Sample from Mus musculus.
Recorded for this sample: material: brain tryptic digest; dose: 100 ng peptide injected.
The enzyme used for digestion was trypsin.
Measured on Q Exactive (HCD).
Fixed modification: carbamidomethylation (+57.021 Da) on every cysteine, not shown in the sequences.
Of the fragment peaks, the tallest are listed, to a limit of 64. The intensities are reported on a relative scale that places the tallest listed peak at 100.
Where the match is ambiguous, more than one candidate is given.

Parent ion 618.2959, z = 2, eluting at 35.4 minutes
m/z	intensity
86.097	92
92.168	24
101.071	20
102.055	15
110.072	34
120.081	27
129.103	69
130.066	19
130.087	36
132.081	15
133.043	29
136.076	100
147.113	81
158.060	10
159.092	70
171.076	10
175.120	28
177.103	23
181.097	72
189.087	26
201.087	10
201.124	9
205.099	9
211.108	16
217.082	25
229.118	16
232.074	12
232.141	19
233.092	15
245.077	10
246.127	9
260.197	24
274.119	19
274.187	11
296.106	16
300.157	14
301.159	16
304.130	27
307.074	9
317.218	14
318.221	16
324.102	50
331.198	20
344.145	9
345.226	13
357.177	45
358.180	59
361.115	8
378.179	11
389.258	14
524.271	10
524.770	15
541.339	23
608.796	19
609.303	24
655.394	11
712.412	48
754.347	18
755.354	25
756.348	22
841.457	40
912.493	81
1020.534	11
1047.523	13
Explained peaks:
86.097 imm(L/I)
102.055 imm(E)
133.043 imm(C(cam))
136.076 imm(Y)
175.120 y1
232.141 y2
296.106 a2
324.102 b2
345.226 y3
655.394 y7
712.412 y8
841.457 y9
912.493 y10
Peptide call: YCAEGGGPVLGR (prob. 0.99)
Mods: only the fixed ones
Chemical formula: C52H82N16O17S
Matched intensity: 32%
From protein: Voltage-dependent L-type calcium channel subunit beta-1 (Cacnb1, Q8R3Z5)
Measured neutral mass: 1234.577 Da
Order taken from the database: Y1-C2, G6-V9